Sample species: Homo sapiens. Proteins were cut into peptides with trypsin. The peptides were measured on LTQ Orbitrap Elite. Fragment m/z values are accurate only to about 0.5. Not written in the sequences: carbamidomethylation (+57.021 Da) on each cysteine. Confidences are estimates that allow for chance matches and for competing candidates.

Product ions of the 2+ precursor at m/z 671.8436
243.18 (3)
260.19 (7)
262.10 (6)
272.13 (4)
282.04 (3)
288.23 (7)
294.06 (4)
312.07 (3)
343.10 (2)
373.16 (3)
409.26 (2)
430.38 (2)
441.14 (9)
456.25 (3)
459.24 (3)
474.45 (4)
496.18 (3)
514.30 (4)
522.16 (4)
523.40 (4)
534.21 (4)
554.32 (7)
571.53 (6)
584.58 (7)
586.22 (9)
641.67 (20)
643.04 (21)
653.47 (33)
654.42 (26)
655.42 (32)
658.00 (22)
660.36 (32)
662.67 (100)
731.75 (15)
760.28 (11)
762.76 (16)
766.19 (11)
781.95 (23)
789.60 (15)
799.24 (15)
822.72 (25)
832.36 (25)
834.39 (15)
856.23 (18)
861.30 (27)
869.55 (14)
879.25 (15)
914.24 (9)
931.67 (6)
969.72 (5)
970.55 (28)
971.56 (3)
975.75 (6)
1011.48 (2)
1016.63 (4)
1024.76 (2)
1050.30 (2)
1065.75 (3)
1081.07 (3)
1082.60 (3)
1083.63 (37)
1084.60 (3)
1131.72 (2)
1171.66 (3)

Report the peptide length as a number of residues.
11 residues long.

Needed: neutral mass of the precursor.
Applying (m/z − 1.00728) × 2 yields 1341.673 Da.

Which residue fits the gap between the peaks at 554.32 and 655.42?
The two peaks differ by 101.10; this matches threonine (T), residue mass 101.05.

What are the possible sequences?
VCLTDVTIMER(+6) (near certain, 99%)

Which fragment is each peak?
b2-NH3 = 243.18 | b2 = 260.19 | b3 = 373.16 | y3 = 441.14 | b4-H2O = 456.25 | y4 = 554.32 | y5 = 655.42 | a6 = 660.36 | p-H2O++ = 662.67 | y7 = 869.55 | y8 = 970.55 | y8 iso1 = 971.56 | y9 = 1083.63 | y9 iso1 = 1084.60

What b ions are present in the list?
b2 and b3.